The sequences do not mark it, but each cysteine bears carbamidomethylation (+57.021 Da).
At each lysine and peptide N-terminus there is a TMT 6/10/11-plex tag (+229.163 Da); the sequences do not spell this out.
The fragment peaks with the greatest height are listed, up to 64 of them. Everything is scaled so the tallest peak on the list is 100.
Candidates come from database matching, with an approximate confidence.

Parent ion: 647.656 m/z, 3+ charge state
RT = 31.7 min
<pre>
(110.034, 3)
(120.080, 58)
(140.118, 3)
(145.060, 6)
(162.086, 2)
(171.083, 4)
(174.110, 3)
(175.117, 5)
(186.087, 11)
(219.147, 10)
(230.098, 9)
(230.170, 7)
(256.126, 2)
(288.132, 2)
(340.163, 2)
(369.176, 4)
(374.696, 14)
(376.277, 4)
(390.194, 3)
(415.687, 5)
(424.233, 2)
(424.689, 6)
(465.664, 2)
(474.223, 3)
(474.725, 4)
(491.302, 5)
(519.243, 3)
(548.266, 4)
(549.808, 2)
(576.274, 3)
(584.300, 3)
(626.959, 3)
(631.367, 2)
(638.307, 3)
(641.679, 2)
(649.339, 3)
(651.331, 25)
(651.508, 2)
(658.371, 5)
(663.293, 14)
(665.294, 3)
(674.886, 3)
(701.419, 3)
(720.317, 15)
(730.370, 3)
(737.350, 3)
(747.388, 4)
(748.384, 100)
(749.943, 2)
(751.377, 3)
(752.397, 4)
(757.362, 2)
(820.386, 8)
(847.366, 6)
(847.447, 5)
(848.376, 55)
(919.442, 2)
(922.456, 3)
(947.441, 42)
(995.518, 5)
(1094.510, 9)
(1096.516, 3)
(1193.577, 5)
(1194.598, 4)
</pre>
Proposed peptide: CEGSGQVFVPCDK
Estimated confidence: 99%
Alternatives: -
Modifications: only the fixed ones
Formula: C77[13C]8H135N19[15N]2O26S2
Calculated mass: 1939.9538 Da
Intensity explained: 72%
Observed mass: 1939.946 Da
What each peak is: {"immonium F": 120.080, "int(GS)": 145.060, "int(GQ)": 186.087, "tag ion": 230.170, "y4++": 374.696, "y1": 376.277, "y5++": 424.233, "y2": 491.302, "b2": 519.243, "a3": 548.266, "y3": 651.331, "b4": 663.293, "b5": 720.317, "y4-H2O": 730.370, "y4": 748.384, "y5": 847.447, "b6": 848.376, "a7": 919.442, "b7": 947.441, "b8": 1094.510, "b9": 1193.577}

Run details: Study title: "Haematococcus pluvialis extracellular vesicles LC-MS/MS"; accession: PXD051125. Experimental condition: organism: Haematococcus pluvialis; material: extracellular vesicles from culture medium; treatment: high light (350 µmol/m2/s) and sodium acetate (45 mM) stress; extract: exosome protein extraction kit, tryptic peptides; method: TMT labelling, HPLC fractionation, LC-MS/MS. Digest: trypsin.